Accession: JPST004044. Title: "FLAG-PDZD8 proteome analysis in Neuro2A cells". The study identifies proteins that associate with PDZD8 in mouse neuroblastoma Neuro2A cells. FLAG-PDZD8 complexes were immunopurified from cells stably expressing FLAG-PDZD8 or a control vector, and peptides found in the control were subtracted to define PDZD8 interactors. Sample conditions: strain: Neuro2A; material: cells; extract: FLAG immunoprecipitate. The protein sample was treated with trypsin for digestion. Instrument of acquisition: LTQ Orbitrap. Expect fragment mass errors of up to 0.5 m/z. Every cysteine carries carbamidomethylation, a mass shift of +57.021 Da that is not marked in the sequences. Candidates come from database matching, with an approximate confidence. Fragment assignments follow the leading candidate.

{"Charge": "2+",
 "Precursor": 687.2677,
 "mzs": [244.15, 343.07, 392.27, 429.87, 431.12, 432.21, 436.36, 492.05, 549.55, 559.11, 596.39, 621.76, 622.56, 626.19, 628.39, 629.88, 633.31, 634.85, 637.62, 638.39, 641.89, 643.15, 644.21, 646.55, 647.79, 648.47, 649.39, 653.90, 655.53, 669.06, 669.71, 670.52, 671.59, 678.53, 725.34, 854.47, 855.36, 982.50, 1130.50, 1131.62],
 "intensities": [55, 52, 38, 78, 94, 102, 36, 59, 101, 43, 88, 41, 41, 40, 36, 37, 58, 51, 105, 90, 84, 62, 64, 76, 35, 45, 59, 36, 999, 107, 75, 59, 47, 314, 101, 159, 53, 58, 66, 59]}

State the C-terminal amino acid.
Arginine, written R.

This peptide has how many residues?
The peptide is 11 residues long.

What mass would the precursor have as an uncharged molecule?
1372.521 Da; that is (m/z − 1.00728) times 2.

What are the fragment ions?
436.36 → y4
596.39 → y5 +C
725.34 → y6 +E
854.47 → y7 +E
982.50 → y8 +K
492.05 → y8²⁺
549.55 → y9²⁺ +D
392.27 → b3 +M[Oxidation]ED
649.39 → b5 +KE
678.53 → prec-H2O²⁺
855.36 → y7 iso1

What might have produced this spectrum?
1. M[Oxidation]EDKEECSSSR (confidence 99%)

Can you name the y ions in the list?
y4, y5, y6, y7, y8 and y9.

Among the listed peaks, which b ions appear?
b3 and b5.